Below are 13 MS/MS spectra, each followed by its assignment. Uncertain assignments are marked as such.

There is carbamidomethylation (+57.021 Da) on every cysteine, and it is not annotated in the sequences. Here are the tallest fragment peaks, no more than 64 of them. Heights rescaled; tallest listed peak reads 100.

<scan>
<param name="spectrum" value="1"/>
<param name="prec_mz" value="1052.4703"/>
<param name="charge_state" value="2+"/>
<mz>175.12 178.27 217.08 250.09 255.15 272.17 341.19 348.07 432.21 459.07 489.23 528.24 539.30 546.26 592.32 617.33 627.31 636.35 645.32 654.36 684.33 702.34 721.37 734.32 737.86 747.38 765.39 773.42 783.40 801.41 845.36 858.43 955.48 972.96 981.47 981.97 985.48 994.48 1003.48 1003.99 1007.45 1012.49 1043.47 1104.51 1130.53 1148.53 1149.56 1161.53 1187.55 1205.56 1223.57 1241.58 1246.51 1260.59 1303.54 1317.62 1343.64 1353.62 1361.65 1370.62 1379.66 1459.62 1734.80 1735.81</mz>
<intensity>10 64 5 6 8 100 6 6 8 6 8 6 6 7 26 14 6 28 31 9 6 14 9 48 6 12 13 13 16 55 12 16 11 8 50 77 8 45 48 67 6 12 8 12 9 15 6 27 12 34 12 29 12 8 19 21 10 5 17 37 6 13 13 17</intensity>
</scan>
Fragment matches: 175.12 -> y1, 217.08 -> int SE, 255.15 -> y2-NH3, 272.17 -> y2, 341.19 -> y3-H3PO4, 432.21 -> b4, 489.23 -> b5, 528.24 -> b6-H2O, 539.30 -> y5-H3PO4, 546.26 -> b6, 617.33 -> a7, 627.31 -> b7-H2O, 636.35 -> y6-H3PO4, 645.32 -> b7, 684.33 -> b8-H2O, 702.34 -> b8, 734.32 -> y6, 765.39 -> y7-H3PO4, 773.42 -> a9, 783.40 -> b9-H2O, 801.41 -> b9, 845.36 -> y7-H2O, 858.43 -> b10, 955.48 -> b11, 1003.48 -> precursor-H3PO4++, 1003.99 -> precursor-H3PO4++ M+1, 1043.47 -> precursor-H2O++, 1148.53 -> y12-H3PO4, 1149.56 -> y12-H3PO4 M+1, 1205.56 -> y13-H3PO4, 1223.57 -> b15-H2O, 1241.58 -> b15, 1246.51 -> y12, 1303.54 -> y13, 1361.65 -> y15-H3PO4, 1370.62 -> b16, 1459.62 -> y15, 1734.80 -> b20-H3PO4, 1735.81 -> b20-H3PO4 M+1
Suggested sequence: KSSEGGVGVGPGGGDEPPTS[Phospho]PR
Certainty: 98%
PTMs: phosphorylation on S20
Precursor neutral mass: 2102.926 Da

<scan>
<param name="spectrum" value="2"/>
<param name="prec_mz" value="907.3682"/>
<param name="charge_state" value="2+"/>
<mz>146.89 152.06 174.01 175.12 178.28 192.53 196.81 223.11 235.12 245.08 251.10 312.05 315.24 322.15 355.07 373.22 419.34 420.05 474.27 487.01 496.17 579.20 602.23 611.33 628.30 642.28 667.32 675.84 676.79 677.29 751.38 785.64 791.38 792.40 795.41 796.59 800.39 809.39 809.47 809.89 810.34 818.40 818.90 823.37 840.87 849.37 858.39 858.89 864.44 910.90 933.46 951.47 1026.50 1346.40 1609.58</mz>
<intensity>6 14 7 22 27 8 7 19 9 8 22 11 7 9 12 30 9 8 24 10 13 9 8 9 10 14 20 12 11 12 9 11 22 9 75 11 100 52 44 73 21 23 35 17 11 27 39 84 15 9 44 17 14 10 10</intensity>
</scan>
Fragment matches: 175.12 -> y1, 223.11 -> a2, 251.10 -> b2, 322.15 -> int PHS, 373.22 -> y3, 474.27 -> y4, 611.33 -> y5, 642.28 -> y11++, 667.32 -> b6-H3PO4, 676.79 -> y12-H3PO4++, 677.29 -> y12-H3PO4++ M+1, 795.41 -> y7, 858.39 -> precursor-H3PO4++, 864.44 -> y8-H3PO4, 951.47 -> y9-H3PO4
Suggested sequence: SYIS[Phospho]PHSS[Phospho]PSHTPTR
Certainty: 95%
PTMs: phosphorylation on S4 and phosphorylation on S8
Precursor neutral mass: 1812.722 Da

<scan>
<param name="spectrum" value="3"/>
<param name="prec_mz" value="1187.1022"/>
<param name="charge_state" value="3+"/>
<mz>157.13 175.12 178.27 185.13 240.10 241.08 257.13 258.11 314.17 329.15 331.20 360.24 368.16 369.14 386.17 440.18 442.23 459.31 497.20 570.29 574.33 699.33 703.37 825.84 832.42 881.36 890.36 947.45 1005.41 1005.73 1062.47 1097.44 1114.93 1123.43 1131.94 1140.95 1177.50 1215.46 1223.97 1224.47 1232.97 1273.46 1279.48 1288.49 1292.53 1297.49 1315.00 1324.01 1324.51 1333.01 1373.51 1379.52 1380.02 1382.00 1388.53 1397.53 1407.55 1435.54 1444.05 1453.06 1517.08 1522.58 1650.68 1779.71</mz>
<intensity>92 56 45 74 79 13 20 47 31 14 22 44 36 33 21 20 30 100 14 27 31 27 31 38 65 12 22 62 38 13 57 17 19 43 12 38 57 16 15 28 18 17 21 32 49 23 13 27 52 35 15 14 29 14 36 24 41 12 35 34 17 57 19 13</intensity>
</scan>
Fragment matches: 157.13 -> a2, 175.12 -> y1, 185.13 -> b2, 240.10 -> int EQ-H2O, 257.13 -> int QQ, 258.11 -> int EQ, 314.17 -> b3, 329.15 -> int QEA, 360.24 -> y3, 368.16 -> int EQQ-H2O, 386.17 -> int EQQ, 442.23 -> b4, 459.31 -> y4, 570.29 -> b5, 574.33 -> y5, 699.33 -> b6, 703.37 -> y6, 825.84 -> y14++, 832.42 -> y7, 881.36 -> y15-H2O++, 890.36 -> y15++, 947.45 -> y8, 1005.41 -> y17++, 1062.47 -> y9, 1097.44 -> y19-H3PO4++, 1140.95 -> y20-H3PO4++, 1177.50 -> y10, 1292.53 -> y11, 1382.00 -> y24-H3PO4++, 1407.55 -> y12, 1522.58 -> y13, 1650.68 -> y14, 1779.71 -> y15
Suggested sequence: ALEQQEAES[Phospho]DSS[Phospho]DTEEKDDDDDDEEDVGKR
Certainty: 70%
Next best: ALEQQEAES[Phospho]DS[Phospho]SDTEEKDDDDDDEEDVGKR, probability 15%; ALEQQEAESDS[Phospho]S[Phospho]DTEEKDDDDDDEEDVGKR, probability 10%
Precursor neutral mass: 3558.285 Da

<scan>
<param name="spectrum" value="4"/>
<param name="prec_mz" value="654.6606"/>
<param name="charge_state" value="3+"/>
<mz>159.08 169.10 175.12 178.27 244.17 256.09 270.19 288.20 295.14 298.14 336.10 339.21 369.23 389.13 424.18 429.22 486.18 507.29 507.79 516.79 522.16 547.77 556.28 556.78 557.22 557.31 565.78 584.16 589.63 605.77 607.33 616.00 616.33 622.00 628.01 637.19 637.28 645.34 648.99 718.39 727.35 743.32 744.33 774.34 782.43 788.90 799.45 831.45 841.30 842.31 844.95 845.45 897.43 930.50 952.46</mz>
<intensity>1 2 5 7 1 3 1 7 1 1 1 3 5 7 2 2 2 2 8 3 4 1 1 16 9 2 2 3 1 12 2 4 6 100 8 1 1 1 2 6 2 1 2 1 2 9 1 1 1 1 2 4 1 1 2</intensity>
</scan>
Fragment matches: no assignments
Suggested sequence: unassigned
Precursor neutral mass: 1960.960 Da

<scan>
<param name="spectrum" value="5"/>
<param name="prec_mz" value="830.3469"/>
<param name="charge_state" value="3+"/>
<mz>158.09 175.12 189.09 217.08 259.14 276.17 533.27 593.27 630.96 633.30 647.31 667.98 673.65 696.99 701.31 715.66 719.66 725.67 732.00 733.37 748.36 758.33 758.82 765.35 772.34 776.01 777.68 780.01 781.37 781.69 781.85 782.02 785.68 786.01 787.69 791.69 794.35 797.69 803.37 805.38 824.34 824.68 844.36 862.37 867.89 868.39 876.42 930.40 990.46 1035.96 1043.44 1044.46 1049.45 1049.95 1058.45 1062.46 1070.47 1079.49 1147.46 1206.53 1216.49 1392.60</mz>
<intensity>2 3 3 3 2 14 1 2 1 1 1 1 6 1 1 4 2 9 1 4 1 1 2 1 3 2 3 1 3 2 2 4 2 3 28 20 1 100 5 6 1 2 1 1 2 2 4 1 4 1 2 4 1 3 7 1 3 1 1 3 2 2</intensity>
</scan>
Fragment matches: 158.09 -> y1-NH3, 175.12 -> y1, 189.09 -> a2, 217.08 -> b2, 259.14 -> y2-NH3, 276.17 -> y2, 533.27 -> y4, 593.27 -> b11-H3PO4++, 647.31 -> y5, 748.36 -> y6, 758.33 -> b14-H3PO4++, 758.82 -> b14-H3PO4++ M+1, 794.35 -> y15-H2O++, 797.69 -> precursor-H3PO4+++, 803.37 -> y15++, 805.38 -> y7, 824.34 -> precursor-H2O+++, 824.68 -> precursor-NH3+++, 867.89 -> y16++, 868.39 -> y16++ M+1, 876.42 -> y8, 990.46 -> y9, 1058.45 -> b20-H3PO4++, 1206.53 -> y11, 1392.60 -> y13
Suggested sequence: SESS[Phospho]QREGRGESENAGTNQETR
Certainty: 55%
Next best: SES[Phospho]SQREGRGESENAGTNQETR, probability 35%; S[Phospho]ESSQREGRGESENAGTNQETR, probability 5%
Precursor neutral mass: 2488.019 Da

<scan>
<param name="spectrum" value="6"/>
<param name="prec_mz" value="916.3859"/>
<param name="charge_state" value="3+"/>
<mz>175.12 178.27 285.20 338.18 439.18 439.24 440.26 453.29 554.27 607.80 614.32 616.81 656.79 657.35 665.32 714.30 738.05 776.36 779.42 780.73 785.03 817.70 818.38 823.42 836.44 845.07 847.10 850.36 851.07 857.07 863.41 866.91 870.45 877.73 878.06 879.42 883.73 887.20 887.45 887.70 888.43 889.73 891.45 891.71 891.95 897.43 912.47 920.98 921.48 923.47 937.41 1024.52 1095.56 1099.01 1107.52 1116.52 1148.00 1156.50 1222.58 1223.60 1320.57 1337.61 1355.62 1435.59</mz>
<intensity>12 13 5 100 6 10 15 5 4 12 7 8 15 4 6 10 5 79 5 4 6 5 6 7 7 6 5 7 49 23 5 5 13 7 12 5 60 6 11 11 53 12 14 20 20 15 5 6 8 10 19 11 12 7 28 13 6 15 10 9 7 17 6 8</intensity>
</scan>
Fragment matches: no assignments
Suggested sequence: none found
Precursor neutral mass: 2746.136 Da

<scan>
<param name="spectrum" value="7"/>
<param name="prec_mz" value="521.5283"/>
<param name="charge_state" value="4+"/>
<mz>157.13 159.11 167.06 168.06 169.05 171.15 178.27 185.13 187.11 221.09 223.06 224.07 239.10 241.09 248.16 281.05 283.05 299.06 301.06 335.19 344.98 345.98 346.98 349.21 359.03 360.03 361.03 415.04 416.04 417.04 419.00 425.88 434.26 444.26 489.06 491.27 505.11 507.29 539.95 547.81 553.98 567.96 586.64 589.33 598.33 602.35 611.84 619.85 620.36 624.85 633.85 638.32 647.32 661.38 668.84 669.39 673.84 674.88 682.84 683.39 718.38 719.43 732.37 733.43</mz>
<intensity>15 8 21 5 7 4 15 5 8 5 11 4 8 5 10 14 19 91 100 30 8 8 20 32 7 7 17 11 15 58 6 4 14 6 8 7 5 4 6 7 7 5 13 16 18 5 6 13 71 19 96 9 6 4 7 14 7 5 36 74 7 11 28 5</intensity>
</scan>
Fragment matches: 159.11 -> int VS-CO, 187.11 -> int VS, 248.16 -> y2, 335.19 -> y3, 434.26 -> y4, 491.27 -> b8-H3PO4++, 547.81 -> b9-H3PO4++, 598.33 -> b10-H3PO4++, 602.35 -> y6-H2O, 620.36 -> y6, 633.85 -> b11-H3PO4++, 638.32 -> b10-H2O++, 647.32 -> b10++, 673.84 -> b11-H2O++, 682.84 -> b11++, 683.39 -> b12-H3PO4++, 719.43 -> y7, 732.37 -> b12++
Suggested sequence: NLRKS[Phospho]REDLTAVVSVSTK
Certainty: 98%
PTMs: phosphorylation on S5
Precursor neutral mass: 2082.084 Da

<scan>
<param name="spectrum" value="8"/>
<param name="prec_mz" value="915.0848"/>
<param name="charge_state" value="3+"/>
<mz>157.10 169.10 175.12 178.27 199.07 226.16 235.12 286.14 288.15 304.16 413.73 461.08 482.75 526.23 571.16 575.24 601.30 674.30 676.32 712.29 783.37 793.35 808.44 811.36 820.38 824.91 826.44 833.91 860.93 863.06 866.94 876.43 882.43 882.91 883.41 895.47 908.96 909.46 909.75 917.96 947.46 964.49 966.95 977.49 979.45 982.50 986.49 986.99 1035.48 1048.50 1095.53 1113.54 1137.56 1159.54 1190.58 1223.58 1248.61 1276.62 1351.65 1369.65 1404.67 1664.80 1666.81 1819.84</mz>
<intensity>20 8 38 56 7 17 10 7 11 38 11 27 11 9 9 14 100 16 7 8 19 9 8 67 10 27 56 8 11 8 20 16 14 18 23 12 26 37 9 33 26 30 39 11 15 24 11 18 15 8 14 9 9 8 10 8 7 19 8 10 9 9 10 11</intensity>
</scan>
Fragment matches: 157.10 -> b2, 169.10 -> int PA, 175.12 -> y1, 226.16 -> int PK, 235.12 -> int HP, 286.14 -> b3, 304.16 -> y2, 413.73 -> y7++, 575.24 -> b6, 601.30 -> y5, 674.30 -> b7, 783.37 -> a8, 793.35 -> b8-H2O, 808.44 -> y7-H2O, 811.36 -> b8, 826.44 -> y7, 833.91 -> y15-H3PO4++, 863.06 -> y23+++, 882.43 -> precursor-H3PO4+++, 882.91 -> y15++, 883.41 -> y15++ M+1, 895.47 -> y8-H3PO4, 917.96 -> y17-H3PO4++, 966.95 -> y17++, 979.45 -> b10, 982.50 -> y9-H3PO4, 986.49 -> y18-H3PO4++, 986.99 -> y18-H3PO4++ M+1, 1035.48 -> y18++, 1113.54 -> y10-H3PO4, 1159.54 -> b12-H2O, 1248.61 -> a13, 1276.62 -> b13, 1369.65 -> y12-H3PO4, 1404.67 -> b14, 1666.81 -> y15-H3PO4, 1819.84 -> b18-H3PO4
Suggested sequence: GVESSDVHPAPTVQQMSS[Phospho]PKPAEER
Certainty: 95%
PTMs: phosphorylation on S18
Precursor neutral mass: 2742.233 Da

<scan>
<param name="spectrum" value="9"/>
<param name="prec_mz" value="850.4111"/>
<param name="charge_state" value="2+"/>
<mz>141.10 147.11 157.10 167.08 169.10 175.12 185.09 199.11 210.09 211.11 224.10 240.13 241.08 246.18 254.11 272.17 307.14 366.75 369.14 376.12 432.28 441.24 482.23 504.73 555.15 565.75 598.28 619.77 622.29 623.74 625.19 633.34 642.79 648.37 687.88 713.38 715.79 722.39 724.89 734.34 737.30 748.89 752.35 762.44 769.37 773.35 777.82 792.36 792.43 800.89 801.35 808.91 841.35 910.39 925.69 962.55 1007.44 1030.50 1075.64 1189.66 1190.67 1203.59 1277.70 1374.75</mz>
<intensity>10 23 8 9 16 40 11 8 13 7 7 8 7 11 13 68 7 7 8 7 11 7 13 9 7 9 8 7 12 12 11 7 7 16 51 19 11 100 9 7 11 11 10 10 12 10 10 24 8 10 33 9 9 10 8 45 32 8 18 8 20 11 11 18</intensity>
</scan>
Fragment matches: 147.11 -> y1, 246.18 -> y2, 432.28 -> y4, 625.19 -> b6, 687.88 -> y13++, 722.39 -> y14-H3PO4++, 762.44 -> y7, 962.55 -> y9, 1075.64 -> y10, 1190.67 -> y11, 1277.70 -> y12, 1374.75 -> y13
Suggested sequence: ASS[Phospho]PSDIISSKDSVVK
Certainty: 95%
Next best: AS[Phospho]SPSDIISSKDSVVK, probability 5%
PTMs: phosphorylation on S3
Precursor neutral mass: 1698.808 Da

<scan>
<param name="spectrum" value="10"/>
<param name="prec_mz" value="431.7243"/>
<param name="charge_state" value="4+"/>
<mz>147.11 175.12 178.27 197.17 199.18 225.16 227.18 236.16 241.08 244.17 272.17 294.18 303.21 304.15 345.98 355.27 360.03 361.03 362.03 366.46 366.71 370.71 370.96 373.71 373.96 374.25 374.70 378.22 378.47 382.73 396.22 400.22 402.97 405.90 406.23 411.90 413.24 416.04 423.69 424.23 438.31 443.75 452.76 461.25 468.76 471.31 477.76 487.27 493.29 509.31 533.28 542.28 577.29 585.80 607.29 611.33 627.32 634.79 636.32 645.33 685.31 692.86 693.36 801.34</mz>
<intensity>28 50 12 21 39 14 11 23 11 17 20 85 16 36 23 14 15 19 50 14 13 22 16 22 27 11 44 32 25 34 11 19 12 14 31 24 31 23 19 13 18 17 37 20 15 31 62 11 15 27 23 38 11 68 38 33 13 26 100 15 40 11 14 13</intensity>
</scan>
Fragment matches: 175.12 -> y1, 225.16 -> b2-NH3, 236.16 -> y4++, 303.21 -> y2, 355.27 -> b3, 374.25 -> y3, 413.24 -> y7-H3PO4++, 438.31 -> b4-H2O, 471.31 -> y4, 477.76 -> y8-H3PO4++, 542.28 -> y9-H3PO4++, 585.80 -> y10-H3PO4++, 634.79 -> y10++, 636.32 -> y11-H3PO4++, 685.31 -> y11++, 692.86 -> y12-H3PO4++, 693.36 -> y12-H3PO4++ M+1
Suggested sequence: KLITSEEERS[Phospho]PAKR
Certainty: 99%
PTMs: phosphorylation on S10
Precursor neutral mass: 1722.868 Da

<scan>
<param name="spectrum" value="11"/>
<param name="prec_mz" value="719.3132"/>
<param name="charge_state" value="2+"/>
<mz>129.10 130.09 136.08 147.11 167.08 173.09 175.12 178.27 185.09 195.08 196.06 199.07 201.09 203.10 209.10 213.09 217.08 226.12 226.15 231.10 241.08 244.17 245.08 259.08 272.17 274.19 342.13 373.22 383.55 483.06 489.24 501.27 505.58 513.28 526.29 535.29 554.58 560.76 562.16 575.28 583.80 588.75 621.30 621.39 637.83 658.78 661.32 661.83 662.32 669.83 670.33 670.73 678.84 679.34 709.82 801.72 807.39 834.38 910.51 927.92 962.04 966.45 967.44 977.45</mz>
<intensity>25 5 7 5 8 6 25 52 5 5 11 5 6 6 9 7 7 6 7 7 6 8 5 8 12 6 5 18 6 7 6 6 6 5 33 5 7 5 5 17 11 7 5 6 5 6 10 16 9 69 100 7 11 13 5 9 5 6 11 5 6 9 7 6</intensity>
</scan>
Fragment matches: no assignments
Suggested sequence: no confident match
Precursor neutral mass: 1436.612 Da

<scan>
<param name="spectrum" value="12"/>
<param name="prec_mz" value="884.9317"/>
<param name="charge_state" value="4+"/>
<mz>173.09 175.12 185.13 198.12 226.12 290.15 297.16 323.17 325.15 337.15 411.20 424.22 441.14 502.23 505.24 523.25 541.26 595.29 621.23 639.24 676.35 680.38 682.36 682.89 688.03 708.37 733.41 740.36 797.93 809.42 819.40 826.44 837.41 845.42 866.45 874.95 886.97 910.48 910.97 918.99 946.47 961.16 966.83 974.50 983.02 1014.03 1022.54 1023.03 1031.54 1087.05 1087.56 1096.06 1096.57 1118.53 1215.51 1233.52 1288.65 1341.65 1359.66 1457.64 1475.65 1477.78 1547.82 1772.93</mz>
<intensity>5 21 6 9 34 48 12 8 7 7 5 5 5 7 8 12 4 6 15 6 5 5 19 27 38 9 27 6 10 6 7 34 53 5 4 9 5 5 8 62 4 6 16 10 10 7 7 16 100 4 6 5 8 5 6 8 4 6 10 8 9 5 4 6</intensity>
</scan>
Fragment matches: no assignments
Suggested sequence: no reliable match
Precursor neutral mass: 3535.698 Da

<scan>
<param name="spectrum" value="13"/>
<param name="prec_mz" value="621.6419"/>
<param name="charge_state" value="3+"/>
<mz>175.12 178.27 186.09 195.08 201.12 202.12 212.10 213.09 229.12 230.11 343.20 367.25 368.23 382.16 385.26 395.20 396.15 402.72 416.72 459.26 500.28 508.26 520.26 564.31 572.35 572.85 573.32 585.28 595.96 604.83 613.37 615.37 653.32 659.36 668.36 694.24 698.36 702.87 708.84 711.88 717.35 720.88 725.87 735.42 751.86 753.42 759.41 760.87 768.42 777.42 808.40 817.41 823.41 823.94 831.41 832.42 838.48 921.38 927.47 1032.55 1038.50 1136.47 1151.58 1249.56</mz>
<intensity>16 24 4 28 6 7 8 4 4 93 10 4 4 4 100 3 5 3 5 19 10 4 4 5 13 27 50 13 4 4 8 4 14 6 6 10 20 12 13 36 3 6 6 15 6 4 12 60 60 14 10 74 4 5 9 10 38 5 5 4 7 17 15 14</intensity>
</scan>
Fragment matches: 175.12 -> y1, 186.09 -> int QG, 201.12 -> int LS, 202.12 -> a2, 212.10 -> b2-H2O, 213.09 -> b2-NH3, 229.12 -> int LD, 230.11 -> b2, 343.20 -> b3, 367.25 -> y3-H2O, 368.23 -> y3-NH3, 385.26 -> y3, 500.28 -> y4, 613.37 -> y5, 653.32 -> y11++, 668.36 -> y12-H3PO4++, 708.84 -> y12-NH3++, 711.88 -> y13-H3PO4++, 717.35 -> y12++, 751.86 -> y13-H2O++, 760.87 -> y13++, 768.42 -> y14-H3PO4++, 808.40 -> y14-H2O++, 817.41 -> y14++, 838.48 -> y7, 927.47 -> b9-H3PO4
Suggested sequence: TQLSQGRSS[Phospho]PQLDPLR
Certainty: 85%
Next best: TQLSQGRS[Phospho]SPQLDPLR, probability 15%
PTMs: phosphorylation on S9
Precursor neutral mass: 1861.904 Da

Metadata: The study covers Saccharomyces cerevisiae and Homo sapiens. These spectra were measured on Orbitrap Fusion Lumos.